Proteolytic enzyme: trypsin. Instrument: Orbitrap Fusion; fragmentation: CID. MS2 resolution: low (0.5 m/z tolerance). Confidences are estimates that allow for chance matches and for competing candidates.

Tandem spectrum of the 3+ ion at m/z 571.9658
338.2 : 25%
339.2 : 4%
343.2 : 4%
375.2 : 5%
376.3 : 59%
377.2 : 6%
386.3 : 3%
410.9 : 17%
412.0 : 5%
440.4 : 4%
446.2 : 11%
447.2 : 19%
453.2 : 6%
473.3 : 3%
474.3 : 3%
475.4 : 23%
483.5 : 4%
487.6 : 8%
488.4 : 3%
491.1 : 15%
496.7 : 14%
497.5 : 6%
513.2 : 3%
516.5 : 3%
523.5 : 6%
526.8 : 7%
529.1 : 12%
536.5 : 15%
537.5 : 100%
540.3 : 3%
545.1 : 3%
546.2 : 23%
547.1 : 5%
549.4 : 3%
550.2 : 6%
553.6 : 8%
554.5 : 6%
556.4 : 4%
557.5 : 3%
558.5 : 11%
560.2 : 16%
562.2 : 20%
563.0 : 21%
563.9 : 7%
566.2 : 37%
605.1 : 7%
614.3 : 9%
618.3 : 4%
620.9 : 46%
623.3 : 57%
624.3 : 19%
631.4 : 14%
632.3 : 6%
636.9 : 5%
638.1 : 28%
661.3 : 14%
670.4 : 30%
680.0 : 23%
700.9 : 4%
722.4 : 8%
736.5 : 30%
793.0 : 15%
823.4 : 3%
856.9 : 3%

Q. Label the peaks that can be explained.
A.
mz,ion
338.2,y2
446.2,b7 2+ or b2-H2O
453.2,y3
496.7,b8 2+
537.5,b9-H2O 2+
546.2,b9 2+
618.3,b4
623.3,y5
624.3,y5 isotope
631.4,b11 2+
680.0,b12-H2O 2+
722.4,y6
823.4,y7

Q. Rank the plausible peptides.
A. [TMT6plex]-FSPGMAATVGIDYR
Match confidence: almost certain, 99%

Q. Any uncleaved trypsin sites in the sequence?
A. No.

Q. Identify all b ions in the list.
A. b4, b8, b9 and b11.

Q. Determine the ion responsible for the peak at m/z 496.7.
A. m/z 496.7 is identified as b8 2+, representing the first 8 residues (FSPGMAAT), charge 2+.